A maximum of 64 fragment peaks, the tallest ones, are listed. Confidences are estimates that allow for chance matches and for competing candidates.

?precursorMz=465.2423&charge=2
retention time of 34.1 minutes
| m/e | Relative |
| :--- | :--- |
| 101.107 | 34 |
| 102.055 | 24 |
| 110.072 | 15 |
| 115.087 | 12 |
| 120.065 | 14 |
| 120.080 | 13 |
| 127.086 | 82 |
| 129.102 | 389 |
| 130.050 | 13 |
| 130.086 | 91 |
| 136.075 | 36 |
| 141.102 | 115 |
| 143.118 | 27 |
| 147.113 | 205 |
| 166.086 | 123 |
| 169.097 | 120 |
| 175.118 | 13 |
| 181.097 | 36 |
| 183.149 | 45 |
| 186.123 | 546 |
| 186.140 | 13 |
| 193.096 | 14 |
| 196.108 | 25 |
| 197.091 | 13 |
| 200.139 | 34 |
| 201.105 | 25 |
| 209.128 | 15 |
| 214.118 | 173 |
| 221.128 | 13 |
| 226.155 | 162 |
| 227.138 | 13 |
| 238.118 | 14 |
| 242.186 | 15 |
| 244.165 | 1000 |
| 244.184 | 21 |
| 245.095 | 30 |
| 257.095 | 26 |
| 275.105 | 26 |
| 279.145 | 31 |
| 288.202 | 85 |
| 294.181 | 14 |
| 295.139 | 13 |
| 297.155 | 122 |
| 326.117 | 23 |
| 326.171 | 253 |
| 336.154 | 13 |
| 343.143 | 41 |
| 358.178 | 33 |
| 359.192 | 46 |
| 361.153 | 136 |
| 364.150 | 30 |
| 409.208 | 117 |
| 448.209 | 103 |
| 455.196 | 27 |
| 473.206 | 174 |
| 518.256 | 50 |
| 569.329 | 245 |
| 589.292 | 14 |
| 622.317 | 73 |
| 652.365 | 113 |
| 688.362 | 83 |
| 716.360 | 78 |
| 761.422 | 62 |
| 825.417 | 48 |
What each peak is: 147.113 [y1], 244.165 [y2], 359.192 [y3], 569.329 [y5], 716.360 [y6], 214.118 [b2], 361.153 [b3], 129.102 [y1-H2O], 130.086 [y1-NH3], 226.155 [y2-H2O], 227.138 [y2-NH3], 652.365 [y6-CH4SO], 196.108 [b2-H2O], 197.091 [b2-NH3], 297.155 [b3-CH4SO], 343.143 [b3-H2O], 622.317 [b6-CH4SO], 186.123 [a2], 245.095 [M(+15.99)P internal], 326.171 [PLD internal], 358.178 [M(+15.99)PL internal], 473.206 [M(+15.99)PLD internal], 101.107 [imm. K]
Ranked matches:
1. NVM(+15.99)PLDPK (secure, 99%)
Modified residues: oxidation on M3 | Precursor error: +1.3 ppm | Matched intensity: 71% | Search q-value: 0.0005 | Protein: Large ribosomal subunit protein uL24 (rplX, P0CI78) | Taxon: Bacillus subtilis | Precursor neutral mass: 928.470 Da | Specificity: one end was not made by the enzyme | Order taken from the database: N1-V2, P4-L5

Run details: The sample derives from Bacillus subtilis subsp. subtilis str. 168. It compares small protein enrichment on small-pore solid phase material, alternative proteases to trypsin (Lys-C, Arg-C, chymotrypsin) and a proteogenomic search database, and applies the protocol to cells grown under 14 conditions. Recorded for this sample: strain: 168 trp+; material: cells (intracellular proteins); extract: Lys-C digest; method: Q Exactive, HCD. The peptides result from digestion with trypsin. Fragmented by HCD.